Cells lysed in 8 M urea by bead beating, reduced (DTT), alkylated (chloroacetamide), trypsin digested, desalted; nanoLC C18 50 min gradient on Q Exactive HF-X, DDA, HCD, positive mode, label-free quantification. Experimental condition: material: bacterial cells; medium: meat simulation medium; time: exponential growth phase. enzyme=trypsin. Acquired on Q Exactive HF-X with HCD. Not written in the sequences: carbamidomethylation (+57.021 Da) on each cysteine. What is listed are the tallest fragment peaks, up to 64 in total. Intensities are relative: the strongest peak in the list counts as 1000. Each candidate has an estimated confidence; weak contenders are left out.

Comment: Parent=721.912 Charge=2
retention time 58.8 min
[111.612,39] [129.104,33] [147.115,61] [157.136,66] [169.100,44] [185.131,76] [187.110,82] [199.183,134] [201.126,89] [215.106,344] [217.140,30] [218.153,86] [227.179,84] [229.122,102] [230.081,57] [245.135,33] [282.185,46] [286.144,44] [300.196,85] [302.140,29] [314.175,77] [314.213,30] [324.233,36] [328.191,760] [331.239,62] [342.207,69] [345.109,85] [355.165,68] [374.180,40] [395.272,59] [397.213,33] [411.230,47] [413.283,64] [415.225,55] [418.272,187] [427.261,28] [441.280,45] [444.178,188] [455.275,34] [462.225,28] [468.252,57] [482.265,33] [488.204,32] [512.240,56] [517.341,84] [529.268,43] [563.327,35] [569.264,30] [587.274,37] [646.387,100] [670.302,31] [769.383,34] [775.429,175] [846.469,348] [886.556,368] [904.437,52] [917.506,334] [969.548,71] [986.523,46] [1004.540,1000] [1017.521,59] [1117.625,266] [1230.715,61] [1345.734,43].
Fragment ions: y1 +K (147.115) | y2 +A (218.153) | y5 +MLT (563.327) | y8 +PII (886.556) | b2 +VD (215.106) | b4 +ND (444.178) | y1-H2O (129.104) | y2-NH3 (201.126) | a2 (187.110)
Best hit: VDNDIPIIMLTAK (95%)
PTMs: none; Calculated mass: 1441.7851 Da; Bond coverage: 6 of 12; Precursor neutral mass: 1441.809 Da
Probable co-eluting peptide: VDLLSAAEEVSLAK, charge 2, m/z 722.91; its peaks: b3 (328.191) | y3 (331.239) | y4 (418.272) | b4 (441.280) | y5 (517.341) | y6 (646.387) | y7 (775.429) | y8 (846.469) | y9 (917.506) | y10 (1004.540) | y11 (1117.625) | y12 (1230.715) | y13 (1345.734)